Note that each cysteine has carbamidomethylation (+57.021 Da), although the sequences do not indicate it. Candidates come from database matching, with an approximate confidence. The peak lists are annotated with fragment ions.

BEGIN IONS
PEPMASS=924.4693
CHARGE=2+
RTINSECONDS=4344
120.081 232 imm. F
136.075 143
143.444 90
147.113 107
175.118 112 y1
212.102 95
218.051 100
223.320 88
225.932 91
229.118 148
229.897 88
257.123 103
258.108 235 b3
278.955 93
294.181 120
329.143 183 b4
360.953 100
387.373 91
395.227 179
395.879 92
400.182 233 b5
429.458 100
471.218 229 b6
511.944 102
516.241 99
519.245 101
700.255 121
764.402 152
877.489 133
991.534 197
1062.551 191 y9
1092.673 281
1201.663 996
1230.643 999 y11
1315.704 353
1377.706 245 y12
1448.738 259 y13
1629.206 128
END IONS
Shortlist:
  DAAAAAFPAWSETSILAR, probability 0.90
PTMs: none
Elemental formula: C83H126N22O26
Calculated mass: 1846.9214 Da
Share of listed intensity explained: 39%
From protein: methylmalonate-semialdehyde dehydrogenase (CoA acylating) (LOC116297478, A0A6P8IA40)
Cleavage: one end was not made by the enzyme
Order not fixed by the main ion series: D1-A3, P8-A9, W10-A17

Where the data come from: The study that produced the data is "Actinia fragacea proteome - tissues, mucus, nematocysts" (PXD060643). The material is from Actinia fragacea. The sample: extract: SDT buffer protein extract, trypsin digest. The protease here was trypsin. Mass spectrometer used: Q Exactive HF.